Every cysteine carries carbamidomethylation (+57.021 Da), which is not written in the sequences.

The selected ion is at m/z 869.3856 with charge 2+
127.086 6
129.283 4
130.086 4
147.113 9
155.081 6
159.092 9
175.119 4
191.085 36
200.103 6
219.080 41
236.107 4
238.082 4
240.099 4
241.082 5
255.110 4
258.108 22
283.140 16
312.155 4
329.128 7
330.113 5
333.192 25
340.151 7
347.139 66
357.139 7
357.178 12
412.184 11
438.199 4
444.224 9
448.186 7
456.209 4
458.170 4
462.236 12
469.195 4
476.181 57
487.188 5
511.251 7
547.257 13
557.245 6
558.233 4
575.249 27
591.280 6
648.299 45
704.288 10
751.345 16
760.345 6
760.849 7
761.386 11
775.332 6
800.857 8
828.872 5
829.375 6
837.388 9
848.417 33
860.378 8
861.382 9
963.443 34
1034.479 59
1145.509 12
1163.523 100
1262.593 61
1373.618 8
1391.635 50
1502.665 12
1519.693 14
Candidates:
1. M(+15.99)AQEVEADSIGEEWK (99%)
Chemical formula: C73H112N18O29S
Precursor error: +0.2 ppm
Intensity explained: 90%
Cleavages seen: 13 of 14
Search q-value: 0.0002
Protein's organism: Pristionchus pacificus
Measured neutral mass: 1736.757 Da
Interpreted peaks:
ion	m/z
y1-NH3	130.086
y1	147.113
b2-CH4SO	155.081
immonium W	159.092
a2	191.085
internal AQ	200.103
b2	219.080
internal QE-H2O	240.099
internal QE	258.108
b3-CH4SO	283.140
b3-H2O	329.128
b3-NH3	330.113
y2	333.192
b3	347.139
internal QEV	357.178
b4-CH4SO	412.184
y3-H2O	444.224
a4	448.186
b4-H2O	458.170
y3	462.236
b4	476.181
b5-CH4SO	511.251
a5	547.257
b5	575.249
y4	591.280
y5	648.299
b6	704.288
y13-H2O++	751.345
y13++	760.345
y13++ iso1	760.849
y6	761.386
b7	775.332
p-CH4SO++	837.388
y7	848.417
p-H2O++	860.378
y8	963.443
y9	1034.479
y10-H2O	1145.509
y10	1163.523
y11	1262.593
y12-H2O	1373.618
y12	1391.635
y13-NH3	1502.665
y13	1519.693

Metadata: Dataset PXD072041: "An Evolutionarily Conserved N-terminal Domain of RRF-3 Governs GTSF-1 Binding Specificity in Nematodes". Species listed for the study: Caenorhabditis briggsae and Pristionchus pacificus. Experimental condition: material: whole animals (gravid adults); genotype: wild type; treatment: IgG control (rabbit IgG); time: adult; extract: immunoprecipitation. Proteolysis was carried out with trypsin. Mass spectrometer: Q Exactive Plus. Fragmentation method: HCD.